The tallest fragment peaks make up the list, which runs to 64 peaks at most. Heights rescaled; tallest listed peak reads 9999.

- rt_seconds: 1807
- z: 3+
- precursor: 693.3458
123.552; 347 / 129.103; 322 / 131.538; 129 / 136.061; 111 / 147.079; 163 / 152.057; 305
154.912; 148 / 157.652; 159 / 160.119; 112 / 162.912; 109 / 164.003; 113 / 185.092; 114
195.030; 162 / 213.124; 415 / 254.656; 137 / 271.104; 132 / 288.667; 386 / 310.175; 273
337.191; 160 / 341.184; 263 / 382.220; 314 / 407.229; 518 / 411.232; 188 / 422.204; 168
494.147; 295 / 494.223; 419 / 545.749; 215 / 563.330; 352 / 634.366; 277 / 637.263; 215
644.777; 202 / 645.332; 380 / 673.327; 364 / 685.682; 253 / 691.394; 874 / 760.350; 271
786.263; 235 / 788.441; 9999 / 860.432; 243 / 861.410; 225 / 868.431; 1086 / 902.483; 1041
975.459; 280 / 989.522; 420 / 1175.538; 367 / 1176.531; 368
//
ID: DPKANFSTNNSNPGARPPPP (prob. 0.99)
Modifications: none
Elemental formula: C89H136N28O30
Mass error: +8.6 ppm
Explained intensity: 72%
Source protein: Activated CDC42 kinase 1 (TNK2, Q07912)
Taxon: Homo sapiens
Observed mass: 2077.016 Da
Peaks accounted for:
y2 213.12
y3 310.18
y4 407.23
y5 563.33
y6 634.37
y7 691.39
y8 788.44
y9 902.48
y10 989.52
b3 341.18
b6 673.33
b7 760.35
b8 861.41
b9 975.46
b11 1176.53
b8-18^2 422.20
a2 185.09
a6 645.33
PGAR internal 382.22

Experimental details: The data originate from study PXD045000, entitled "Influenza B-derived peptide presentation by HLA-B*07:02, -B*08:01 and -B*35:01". The sample originates from Homo sapiens. Sample details: strain: C1R.B*35:01; material: B-lymphoblastoid cells; genotype: transfected with HLA-B*35:01; treatment: uninfected; extract: HLA class I peptides immunopurified with W6/32 antibody; fraction: pool 8. The peptides under study were measured in the absence of a protease digestion step. Instrument used: Q Exactive.